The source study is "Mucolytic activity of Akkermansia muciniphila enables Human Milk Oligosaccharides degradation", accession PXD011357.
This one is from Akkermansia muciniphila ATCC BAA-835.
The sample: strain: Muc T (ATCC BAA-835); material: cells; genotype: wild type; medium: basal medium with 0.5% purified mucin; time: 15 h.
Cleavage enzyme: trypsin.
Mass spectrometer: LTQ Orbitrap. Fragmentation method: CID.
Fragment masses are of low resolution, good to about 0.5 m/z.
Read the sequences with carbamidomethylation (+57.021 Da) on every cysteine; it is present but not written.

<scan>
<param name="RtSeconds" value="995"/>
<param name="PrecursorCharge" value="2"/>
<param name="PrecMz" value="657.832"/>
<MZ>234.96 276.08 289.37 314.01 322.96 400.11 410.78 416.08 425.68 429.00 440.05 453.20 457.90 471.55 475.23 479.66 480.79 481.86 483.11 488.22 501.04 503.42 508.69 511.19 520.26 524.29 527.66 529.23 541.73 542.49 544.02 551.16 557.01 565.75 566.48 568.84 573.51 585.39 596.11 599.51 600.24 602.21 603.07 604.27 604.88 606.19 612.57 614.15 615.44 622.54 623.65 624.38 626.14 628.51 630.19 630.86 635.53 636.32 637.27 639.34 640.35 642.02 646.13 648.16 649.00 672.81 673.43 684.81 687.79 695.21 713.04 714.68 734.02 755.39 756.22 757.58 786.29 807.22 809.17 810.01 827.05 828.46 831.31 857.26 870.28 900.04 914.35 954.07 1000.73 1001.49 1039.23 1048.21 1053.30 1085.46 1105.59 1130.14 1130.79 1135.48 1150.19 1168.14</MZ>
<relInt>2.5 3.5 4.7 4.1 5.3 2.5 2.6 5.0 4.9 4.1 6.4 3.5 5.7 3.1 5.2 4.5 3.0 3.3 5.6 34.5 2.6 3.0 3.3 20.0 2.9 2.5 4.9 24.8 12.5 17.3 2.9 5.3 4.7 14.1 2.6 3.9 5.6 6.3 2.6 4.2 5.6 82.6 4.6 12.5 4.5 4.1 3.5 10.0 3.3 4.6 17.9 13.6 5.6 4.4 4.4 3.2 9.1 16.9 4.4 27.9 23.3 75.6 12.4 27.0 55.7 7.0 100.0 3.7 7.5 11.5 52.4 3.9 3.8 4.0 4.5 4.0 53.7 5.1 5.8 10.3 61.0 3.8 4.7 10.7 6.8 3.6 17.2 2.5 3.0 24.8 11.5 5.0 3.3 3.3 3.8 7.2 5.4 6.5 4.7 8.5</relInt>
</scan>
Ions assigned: 276.08 [y2], 314.01 [b3], 440.05 [b5-H2O], 488.22 [y4], 511.19 [b6-H2O], 529.23 [b6], 565.75 [y11^2], 602.21 [y5], 603.07 [y5 13C], 624.38 [b7-H2O], 642.02 [b7], 649.00 [precursor-H2O^2], 673.43 [y6], 695.21 [b8-H2O], 713.04 [b8], 786.29 [y7], 827.05 [b9], 857.26 [y8], 914.35 [y9], 1001.49 [y10], 1039.23 [b11]
Putative peptide: ALESGAIANPDEK
Reliability: 0.99
PTMs: none | Elemental formula: C55H91N15O22 | Cleavages seen: 9 of 12 | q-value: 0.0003 | Species: Akkermansia muciniphila | Order taken from the database: A1-L2, P10-D11, E12-K13